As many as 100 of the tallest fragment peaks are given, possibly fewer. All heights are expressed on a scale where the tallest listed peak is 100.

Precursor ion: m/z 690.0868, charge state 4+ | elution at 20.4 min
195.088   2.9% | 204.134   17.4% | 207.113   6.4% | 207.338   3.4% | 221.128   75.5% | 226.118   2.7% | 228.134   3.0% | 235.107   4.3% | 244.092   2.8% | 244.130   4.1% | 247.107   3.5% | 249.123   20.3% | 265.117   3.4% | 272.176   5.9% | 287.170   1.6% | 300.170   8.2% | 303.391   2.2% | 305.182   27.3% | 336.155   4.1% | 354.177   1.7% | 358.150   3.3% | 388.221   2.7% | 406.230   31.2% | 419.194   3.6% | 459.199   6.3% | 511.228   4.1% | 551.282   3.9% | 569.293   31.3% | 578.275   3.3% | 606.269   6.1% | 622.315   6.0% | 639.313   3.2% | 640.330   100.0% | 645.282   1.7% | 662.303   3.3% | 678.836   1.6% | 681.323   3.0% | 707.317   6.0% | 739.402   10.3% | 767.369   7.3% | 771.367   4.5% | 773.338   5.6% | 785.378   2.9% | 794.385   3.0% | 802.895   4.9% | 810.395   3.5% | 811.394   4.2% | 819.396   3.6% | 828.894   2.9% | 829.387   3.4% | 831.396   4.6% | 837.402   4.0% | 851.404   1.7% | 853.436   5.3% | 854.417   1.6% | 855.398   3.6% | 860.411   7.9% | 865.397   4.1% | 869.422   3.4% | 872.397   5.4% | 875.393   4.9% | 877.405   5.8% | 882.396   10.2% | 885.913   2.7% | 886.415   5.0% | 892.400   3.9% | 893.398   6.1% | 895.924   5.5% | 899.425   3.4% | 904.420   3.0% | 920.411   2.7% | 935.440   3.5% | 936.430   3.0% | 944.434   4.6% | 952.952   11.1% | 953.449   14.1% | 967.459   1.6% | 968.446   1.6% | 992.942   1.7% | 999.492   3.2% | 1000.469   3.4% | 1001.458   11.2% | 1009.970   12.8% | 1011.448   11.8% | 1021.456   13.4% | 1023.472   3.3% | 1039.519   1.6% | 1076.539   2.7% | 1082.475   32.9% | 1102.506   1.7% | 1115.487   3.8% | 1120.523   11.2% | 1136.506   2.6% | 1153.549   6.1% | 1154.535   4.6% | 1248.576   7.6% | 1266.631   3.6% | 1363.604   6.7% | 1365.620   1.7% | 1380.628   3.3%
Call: TFYGHTWQVQDKIDANNVAYTTGK
Est. probability: 0.99
Chemical formula: C124H181N33O39; Mass error: -0.5 ppm; Cleavages seen: 19 of 23; Termini: one end was not made by the enzyme
Peaks accounted for: y6 at 640.330, a2 at 221.128, y5 at 569.293, y4 at 406.230, y3 at 305.182, b2 at 249.123, y2 at 204.134, b16++ M+1 at 953.449, b8 at 1021.456, b17++ at 1009.970, b17-NH3++ at 1001.458, b9 at 1120.523, b16++ at 952.952, y7 at 739.402, b14++ at 860.411, b10 at 1248.576, b11 at 1363.604, internal AY-CO at 207.113, internal YGHT at 459.199, b7 at 893.398, y11 at 1153.549, b5 at 606.269, y17+++ at 622.315, b6 at 707.317, b15++ at 895.924, y8 at 853.436, b13++ at 802.895, b7-H2O at 875.393, b16-NH3++ at 944.434, internal AY at 235.107, internal AYT at 336.155, b8++ at 511.228, a7 at 865.397, internal DK at 244.130, y5-H2O at 551.282, y12 at 1266.631, internal YT-H2O at 247.107, y15-H2O++ at 810.395, internal YT at 265.117, a5 at 578.275, internal YGH at 358.150, b13-NH3++ at 794.385, internal QV at 228.134, internal GH at 195.088, internal QD at 244.092, y4-H2O at 388.221, y19++ at 1076.539, y11-NH3 at 1136.506, b9-H2O at 1102.506, b14-H2O++ at 851.404, y3-H2O at 287.170

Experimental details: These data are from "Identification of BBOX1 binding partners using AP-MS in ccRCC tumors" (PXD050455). Organism: Homo sapiens. The study tests whether BBOX1, a carnitine-synthesis hydroxylase that is underexpressed in clear cell renal cell carcinoma, acts as a tumor suppressor. HA-tag immunoprecipitation followed by mass spectrometry was run on xenograft tumors grown from ccRCC cells with or without BBOX1 expression, to find BBOX1 binding partners. Conditions of this sample: material: cell-derived xenograft tumor; extract: HA-agarose immunoprecipitate, tryptic digest. The sample was digested using trypsin. Which instrument and fragmentation? Q Exactive HF and HCD.